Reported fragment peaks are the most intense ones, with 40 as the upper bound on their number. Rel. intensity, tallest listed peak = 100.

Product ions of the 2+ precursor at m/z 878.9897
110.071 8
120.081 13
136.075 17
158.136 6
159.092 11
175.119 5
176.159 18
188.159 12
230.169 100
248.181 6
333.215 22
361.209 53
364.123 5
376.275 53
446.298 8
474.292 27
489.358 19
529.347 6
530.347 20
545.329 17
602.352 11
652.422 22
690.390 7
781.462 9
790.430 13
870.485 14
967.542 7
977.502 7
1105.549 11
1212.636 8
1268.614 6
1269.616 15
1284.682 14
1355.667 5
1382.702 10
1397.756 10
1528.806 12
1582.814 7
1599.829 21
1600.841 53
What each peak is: Imm-Y at 136.075 | Imm-W at 159.092 | intact tag at 230.169 | a1 at 333.215 | b1 at 361.209 | y1 at 376.275 | a2 at 446.298 | b2 at 474.292 | y2 at 489.358 | b3 at 545.329 | b4 at 602.352 | y3 at 652.422 | y4 at 781.462 | b6 at 790.430 | y5 at 967.542 | b8 at 1105.549 | y8 at 1212.636 | b9 at 1268.614
Interpretation: (+229.16)-MLAGSTWEYLK(+229.16)
Match confidence: 0.99
Chemical formula: C76[13C]8H131N15[15N]2O21S | Calculated monoisotopic mass: 1755.9635 Da | Intensity explained: 60% | Cleavages seen: 9 of 10 | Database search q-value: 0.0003 | Protein: ADF-H domain-containing protein (NEMVEDRAFT_v1g236760, A7RYS8) | Position in protein: 117-127 | Species: Nematostella vectensis | Neutral mass: 1755.965 Da

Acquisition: Sample organism: Nematostella vectensis. Sample details: material: decellularized mesoglea (extracellular matrix). Digested with trypsin. Recorded on Q Exactive.